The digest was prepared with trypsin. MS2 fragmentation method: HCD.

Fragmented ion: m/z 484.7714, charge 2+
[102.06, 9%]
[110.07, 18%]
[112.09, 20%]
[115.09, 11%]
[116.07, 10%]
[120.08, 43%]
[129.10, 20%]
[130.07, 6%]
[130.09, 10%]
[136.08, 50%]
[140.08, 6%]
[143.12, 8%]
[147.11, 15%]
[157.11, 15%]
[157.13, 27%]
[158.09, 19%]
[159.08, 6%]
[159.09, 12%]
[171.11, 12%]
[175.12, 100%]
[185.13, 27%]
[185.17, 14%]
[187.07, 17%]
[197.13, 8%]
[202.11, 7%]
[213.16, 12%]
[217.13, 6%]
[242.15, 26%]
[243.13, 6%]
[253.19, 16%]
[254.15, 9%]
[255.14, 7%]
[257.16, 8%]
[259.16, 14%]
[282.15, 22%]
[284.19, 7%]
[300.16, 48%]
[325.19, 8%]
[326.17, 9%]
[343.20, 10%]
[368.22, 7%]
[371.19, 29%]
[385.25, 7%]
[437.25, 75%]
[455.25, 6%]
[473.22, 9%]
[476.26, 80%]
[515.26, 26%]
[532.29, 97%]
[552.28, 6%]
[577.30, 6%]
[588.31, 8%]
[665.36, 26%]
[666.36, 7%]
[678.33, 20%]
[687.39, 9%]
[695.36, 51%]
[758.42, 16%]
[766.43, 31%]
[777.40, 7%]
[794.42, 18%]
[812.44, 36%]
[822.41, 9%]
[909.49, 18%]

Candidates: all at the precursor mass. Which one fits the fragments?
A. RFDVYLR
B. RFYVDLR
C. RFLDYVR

Option C: RFLDYVR. Totals of matched b and y ions: 4 for A, 4 for B and 8 for C.

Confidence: 99%
Ions assigned: R-NH3 immonium 112.09, F immonium 120.08, Y immonium 136.08, y1-H2O 157.11, y1-NH3 158.09, y1 175.12, y2-NH3 257.16, y3 437.25, parent-NH3++ 476.26, b4-NH3 515.26, b4 532.29, y4 552.28, y5 665.36, b5-NH3 678.33, b5 695.36, a6 766.43, b6-NH3 777.40, b6 794.42, y6 812.44